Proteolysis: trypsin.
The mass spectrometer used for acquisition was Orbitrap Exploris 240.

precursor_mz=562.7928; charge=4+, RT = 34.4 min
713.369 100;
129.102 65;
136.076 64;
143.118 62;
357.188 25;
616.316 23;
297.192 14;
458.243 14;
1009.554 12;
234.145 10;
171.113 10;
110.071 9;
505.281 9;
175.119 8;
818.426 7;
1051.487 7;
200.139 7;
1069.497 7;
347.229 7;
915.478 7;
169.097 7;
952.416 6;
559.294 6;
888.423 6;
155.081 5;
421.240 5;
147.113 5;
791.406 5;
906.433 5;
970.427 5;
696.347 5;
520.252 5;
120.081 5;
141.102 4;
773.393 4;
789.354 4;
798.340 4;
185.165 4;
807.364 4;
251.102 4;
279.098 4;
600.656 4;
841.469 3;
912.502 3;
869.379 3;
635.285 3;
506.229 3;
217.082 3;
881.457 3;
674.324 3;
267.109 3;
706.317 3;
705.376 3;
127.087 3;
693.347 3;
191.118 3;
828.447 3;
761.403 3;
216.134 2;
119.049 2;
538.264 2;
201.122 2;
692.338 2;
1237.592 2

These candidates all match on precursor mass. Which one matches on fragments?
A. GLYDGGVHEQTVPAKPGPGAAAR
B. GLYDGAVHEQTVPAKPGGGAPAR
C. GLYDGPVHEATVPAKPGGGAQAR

The answer is C.

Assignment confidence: 98%
Fragment matches:
- 713.369: y8
- 136.076: immonium Y
- 143.118: a2
- 357.188: y8++
- 616.316: y7
- 297.192: internal PAK
- 1009.554: y11
- 171.113: b2
- 110.071: immonium H
- 505.281: y11++
- 175.119: y1
- 200.139: internal AK
- 169.097: internal PA
- 559.294: y6
- 155.081: internal GP
- 421.240: y9++
- 696.347: y8-NH3
- 141.102: internal PA-CO
- 251.102: internal YD-CO
- 279.098: internal YD
- 600.656: y19+++
- 841.469: y9
- 912.502: y10
- 506.229: b5
- 267.109: internal HE
- 705.376: y15++
- 127.087: internal GP-CO
- 693.347: y21+++
- 201.122: internal TV